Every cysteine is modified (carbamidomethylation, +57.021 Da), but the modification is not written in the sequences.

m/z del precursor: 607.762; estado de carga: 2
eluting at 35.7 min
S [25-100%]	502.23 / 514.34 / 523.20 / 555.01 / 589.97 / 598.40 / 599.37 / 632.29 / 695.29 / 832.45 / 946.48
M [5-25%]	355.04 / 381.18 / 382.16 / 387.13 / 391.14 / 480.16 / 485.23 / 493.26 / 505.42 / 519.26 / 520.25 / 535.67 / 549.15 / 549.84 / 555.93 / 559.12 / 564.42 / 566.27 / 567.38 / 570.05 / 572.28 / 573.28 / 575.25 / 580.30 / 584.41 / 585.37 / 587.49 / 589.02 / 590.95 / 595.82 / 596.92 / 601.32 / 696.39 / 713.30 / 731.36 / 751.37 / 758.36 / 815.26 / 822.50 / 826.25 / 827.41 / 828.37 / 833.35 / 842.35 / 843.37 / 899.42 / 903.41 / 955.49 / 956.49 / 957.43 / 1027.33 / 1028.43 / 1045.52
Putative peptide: SGGGGGFGDSGFGR (0.99)
Calculated monoisotopic mass: 1213.5112 Da
Matched intensity: 30%
Annotation:
mz,ion
523.20,y5
695.29,y7
842.35,y8
899.42,y9
956.49,y10
535.67,y12^2
564.42,y13^2
355.04,b6-H2O
502.23,b7-H2O
559.12,b8-H2O
549.15,a8
598.40,p-H2O^2
696.39,y7 isotope
843.37,y8 isotope
957.43,y10 isotope

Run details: The peptides result from digestion with trypsin. MS2 fragmentation method: CID. Fragments were measured at unit resolution, so match them within 0.5 m/z.